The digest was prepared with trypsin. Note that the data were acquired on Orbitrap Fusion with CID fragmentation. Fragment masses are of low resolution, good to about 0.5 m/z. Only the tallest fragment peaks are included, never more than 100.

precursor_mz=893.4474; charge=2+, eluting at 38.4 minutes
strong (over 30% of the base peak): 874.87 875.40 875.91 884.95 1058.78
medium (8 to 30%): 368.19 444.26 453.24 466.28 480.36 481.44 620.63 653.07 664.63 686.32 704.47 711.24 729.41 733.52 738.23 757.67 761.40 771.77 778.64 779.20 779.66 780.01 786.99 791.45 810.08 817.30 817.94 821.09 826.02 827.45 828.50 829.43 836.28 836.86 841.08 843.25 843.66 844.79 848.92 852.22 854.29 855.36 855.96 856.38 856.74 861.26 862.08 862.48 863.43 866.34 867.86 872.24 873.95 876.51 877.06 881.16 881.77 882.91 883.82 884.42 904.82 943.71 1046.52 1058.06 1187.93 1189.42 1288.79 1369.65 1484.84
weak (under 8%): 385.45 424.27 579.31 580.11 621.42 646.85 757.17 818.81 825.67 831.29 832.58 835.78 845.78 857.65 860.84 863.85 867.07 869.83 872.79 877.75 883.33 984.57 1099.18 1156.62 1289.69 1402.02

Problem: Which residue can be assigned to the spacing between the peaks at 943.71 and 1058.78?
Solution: The gap is 115.07, which matches aspartate (D), residue mass 115.03.

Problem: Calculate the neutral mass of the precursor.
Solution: It is 1784.880 Da, since (m/z − 1.00728) × 2 gives that value.

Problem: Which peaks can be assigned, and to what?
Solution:
  757.67 y7
  872.79 y8 +D
  943.71 y9 +A
  1058.78 y10 +D
  1402.02 y13 +IVM
  385.45 b5
  843.66 b9
  368.19 b5-NH3
  579.31 b7-H2O
  825.67 b9-H2O
  1484.84 b16-H2O
  480.36 b6-H2O or y4-H2O
  1288.79 y12 or b14
  844.79 b9 13C

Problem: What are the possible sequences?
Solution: QAGGAIVMDADATSTLHK (secure)